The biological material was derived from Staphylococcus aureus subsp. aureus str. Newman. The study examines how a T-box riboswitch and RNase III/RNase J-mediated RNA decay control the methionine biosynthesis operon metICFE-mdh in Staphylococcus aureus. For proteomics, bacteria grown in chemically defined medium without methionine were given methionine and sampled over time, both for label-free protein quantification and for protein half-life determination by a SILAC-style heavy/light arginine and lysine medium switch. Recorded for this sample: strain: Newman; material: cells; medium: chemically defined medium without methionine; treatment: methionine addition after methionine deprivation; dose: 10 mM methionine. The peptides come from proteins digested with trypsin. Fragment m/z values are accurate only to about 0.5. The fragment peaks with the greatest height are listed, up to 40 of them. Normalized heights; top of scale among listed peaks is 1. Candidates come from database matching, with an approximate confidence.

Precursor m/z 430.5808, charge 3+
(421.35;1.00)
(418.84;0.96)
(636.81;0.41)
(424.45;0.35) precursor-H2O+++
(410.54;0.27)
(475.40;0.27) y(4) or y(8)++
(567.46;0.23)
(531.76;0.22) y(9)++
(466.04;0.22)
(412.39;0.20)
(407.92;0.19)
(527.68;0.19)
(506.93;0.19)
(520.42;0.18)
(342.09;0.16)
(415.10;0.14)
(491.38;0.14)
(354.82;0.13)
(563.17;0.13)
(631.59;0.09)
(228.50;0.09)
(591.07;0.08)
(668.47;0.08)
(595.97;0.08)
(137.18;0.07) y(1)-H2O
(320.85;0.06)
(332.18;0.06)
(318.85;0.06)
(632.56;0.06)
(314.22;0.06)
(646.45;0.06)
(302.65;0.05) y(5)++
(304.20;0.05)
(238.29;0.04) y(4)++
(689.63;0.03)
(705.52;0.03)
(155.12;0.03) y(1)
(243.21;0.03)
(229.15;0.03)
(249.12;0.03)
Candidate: QVIESEELK(+8)AK(+8)
How sure: 0.98
Could also be: n/a
Elemental formula: C43[13C]12H96N10[15N]4O20 | Calculated mass: 1288.7209 Da | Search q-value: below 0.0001 | Source protein: UDP-N-acetylmuramoylalanine--D-glutamate ligase (murD, A6QG83) | Position in protein: 227-237 | Organism: Staphylococcus aureus | Stretches of unproven order: Q1-V2, I3-E6, L8-A10